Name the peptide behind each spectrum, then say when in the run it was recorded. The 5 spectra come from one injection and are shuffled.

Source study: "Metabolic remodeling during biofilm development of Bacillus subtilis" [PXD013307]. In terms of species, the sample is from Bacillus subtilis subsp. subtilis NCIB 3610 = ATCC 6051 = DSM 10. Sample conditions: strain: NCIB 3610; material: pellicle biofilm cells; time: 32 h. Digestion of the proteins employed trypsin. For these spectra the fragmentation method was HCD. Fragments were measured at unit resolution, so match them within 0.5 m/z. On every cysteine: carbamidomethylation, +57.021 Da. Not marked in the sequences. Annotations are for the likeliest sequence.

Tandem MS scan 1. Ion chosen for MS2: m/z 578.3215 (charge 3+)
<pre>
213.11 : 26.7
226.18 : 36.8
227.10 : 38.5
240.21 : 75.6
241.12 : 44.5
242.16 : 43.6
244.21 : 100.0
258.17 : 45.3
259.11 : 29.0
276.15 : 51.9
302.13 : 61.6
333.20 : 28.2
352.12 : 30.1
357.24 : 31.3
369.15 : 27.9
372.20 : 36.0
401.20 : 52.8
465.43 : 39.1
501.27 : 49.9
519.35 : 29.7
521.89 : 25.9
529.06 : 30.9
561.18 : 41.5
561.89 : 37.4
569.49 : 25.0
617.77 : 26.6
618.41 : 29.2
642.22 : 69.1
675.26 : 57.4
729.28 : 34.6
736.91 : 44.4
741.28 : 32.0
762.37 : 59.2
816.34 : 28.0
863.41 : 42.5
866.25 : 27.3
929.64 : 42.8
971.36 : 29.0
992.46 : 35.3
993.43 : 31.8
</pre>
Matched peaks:
244.21: y2
372.20: y3
519.35: y4
675.26: y6
762.37: y7
863.41: y8
992.46: y9
357.24: b3
642.22: b6
741.28: b7
971.36: b9
501.27: y4-H2O
Candidate: LKDGEVVETSVGFKPK
How sure: very high, 98%
Alternatives: none close
Eluted at 29.4 min

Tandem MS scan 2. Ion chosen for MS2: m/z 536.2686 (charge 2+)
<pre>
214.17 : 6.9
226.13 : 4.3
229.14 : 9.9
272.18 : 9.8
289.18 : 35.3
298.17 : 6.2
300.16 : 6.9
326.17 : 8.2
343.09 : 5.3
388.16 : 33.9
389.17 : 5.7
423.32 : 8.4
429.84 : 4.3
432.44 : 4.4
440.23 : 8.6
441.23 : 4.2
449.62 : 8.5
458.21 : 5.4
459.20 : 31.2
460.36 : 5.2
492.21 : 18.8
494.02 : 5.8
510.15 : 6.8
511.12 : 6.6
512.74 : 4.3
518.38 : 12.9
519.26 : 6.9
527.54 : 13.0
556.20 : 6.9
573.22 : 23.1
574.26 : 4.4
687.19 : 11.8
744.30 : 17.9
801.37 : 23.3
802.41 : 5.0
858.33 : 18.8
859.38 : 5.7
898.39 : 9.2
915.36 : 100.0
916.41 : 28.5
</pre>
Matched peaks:
289.18: y2
388.16: y3
459.20: y4
573.22: y5
687.19: y6
744.30: y7
801.37: y8
858.33: y9
429.84: y9++
915.36: y10
458.21: y10++
214.17: b3
556.20: y5-NH3
898.39: y10-NH3
300.16: a5
389.17: y3 isotope
460.36: y4 isotope
574.26: y5 isotope
802.41: y8 isotope
859.38: y9 isotope
916.41: y10 isotope
Candidate: GVGGGGNNAVNR
How sure: very high, 99%
Alternatives: none close
Eluted at 23.6 min

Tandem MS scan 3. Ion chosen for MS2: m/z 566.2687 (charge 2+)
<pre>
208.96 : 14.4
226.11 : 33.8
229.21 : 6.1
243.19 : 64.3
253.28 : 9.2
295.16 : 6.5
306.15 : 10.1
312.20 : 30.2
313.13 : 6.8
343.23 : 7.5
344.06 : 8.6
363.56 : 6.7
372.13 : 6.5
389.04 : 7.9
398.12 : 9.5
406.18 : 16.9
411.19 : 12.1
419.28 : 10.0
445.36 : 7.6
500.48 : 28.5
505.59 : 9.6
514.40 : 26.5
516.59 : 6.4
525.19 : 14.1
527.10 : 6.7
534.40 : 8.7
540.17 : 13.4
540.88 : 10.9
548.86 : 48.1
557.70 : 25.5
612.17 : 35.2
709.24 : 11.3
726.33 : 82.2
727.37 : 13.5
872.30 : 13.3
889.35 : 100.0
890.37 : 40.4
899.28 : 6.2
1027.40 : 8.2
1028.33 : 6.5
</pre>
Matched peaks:
312.20: y2
411.19: y3
525.19: y4
612.17: y5
726.33: y6
363.56: y6++
889.35: y7
445.36: y7++
243.19: b2
406.18: b3
295.16: y2-NH3
709.24: y6-NH3
872.30: y7-NH3
226.11: b2-NH3
389.04: b3-NH3
727.37: y6 isotope
890.37: y7 isotope
Candidate: NQYNSNVHR
How sure: very high, 99%
Alternatives: none close
Eluted at 18.1 min

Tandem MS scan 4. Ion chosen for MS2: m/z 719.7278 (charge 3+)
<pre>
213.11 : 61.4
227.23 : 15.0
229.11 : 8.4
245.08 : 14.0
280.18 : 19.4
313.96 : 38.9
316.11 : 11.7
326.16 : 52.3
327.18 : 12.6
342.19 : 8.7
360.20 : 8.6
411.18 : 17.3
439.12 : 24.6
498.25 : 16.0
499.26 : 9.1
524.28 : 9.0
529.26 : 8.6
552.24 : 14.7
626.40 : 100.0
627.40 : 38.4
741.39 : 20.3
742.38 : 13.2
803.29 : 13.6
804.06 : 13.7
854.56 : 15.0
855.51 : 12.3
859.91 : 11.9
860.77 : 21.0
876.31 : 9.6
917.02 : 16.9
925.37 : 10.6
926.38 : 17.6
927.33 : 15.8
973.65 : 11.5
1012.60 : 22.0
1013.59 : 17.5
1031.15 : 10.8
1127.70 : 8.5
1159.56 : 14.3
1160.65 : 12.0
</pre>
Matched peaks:
529.26: y4
626.40: y5
313.96: y5++
741.39: y6
854.56: y7
925.37: y8
1012.60: y9
1159.56: y10
803.29: y14++
859.91: y15++
213.11: b2
326.16: b3
439.12: b4
552.24: b5
524.28: a5
411.18: y11+++ or a4
627.40: y5 isotope
1013.59: y9 isotope
1160.65: y10 isotope
Candidate: PDILLMDEAFSALDPLIRK
How sure: very high, 99%
Alternatives: none close
Eluted at 69.8 min

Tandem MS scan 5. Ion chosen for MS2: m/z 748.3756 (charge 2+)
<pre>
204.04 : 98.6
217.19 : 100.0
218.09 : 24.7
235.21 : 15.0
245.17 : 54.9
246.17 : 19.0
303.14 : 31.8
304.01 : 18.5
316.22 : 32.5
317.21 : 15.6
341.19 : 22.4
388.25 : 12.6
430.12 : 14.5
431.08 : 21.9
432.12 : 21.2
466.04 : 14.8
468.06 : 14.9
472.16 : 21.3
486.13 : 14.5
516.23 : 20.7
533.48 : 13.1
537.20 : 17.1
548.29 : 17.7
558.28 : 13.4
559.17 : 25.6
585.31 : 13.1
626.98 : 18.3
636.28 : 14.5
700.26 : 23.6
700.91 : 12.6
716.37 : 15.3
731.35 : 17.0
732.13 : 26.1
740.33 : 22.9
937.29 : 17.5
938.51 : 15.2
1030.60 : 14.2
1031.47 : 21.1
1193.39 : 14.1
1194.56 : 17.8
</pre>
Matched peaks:
204.04: y2
303.14: y3
466.04: y4
537.20: y5
636.28: y6
937.29: y9
533.48: y10++
700.26: y13++
245.17: b2
316.22: b3
431.08: b4
559.17: b5
1193.39: b11
217.19: a2
Candidate: PFADKADDVAYVGK
How sure: very high, 99%
Alternatives: none close
Eluted at 28.7 min